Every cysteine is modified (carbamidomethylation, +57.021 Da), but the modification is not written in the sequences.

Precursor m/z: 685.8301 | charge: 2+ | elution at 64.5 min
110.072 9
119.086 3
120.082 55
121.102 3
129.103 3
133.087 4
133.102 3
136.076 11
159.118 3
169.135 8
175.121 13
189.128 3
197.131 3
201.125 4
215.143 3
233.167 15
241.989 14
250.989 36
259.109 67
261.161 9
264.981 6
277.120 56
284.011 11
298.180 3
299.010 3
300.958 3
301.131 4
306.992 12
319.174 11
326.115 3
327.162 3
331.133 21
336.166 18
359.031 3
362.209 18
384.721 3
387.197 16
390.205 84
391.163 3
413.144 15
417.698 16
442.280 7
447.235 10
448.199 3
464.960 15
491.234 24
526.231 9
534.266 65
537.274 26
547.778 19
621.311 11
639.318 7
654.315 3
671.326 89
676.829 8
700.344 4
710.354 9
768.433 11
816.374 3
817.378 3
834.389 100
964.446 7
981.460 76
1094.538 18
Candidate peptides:
  [Acetyl]-SFLFYHSQSGR (confident)
Mods: acetylation on the N-terminus
Calculated monoisotopic mass: 1369.6415 Da
Precursor error: +3.0 ppm
Share of listed intensity explained: 76%
Observed mass: 1369.646 Da
Order not fixed by the main ion series: S9-G10
Labelled peaks:
* 175.121 = y1+
* 319.174 = y3+
* 447.235 = y4+
* 534.266 = y5+
* 671.326 = y6+
* 336.166 = y6++
* 834.389 = y7+
* 417.698 = y7++
* 981.460 = y8+
* 491.234 = y8++
* 1094.538 = y9+
* 547.778 = y9++
* 621.311 = y10++
* 277.120 = b2+
* 390.205 = b3+
* 537.274 = b4+
* 700.344 = b5+
* 327.162 = y6-H2O++
* 816.374 = y7-H2O+
* 259.109 = b2-H2O+
* 362.209 = a3+
* 676.829 = p-H2O++
* 233.167 = int. FL-CO
* 261.161 = int. FL
* 301.131 = int. YH
* 448.199 = int. FYH
* 110.072 = immonium H
* 120.082 = immonium F
* 136.076 = immonium Y

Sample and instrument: Derived from Homo sapiens. Digestion of the proteins employed trypsin. Fragmented using HCD.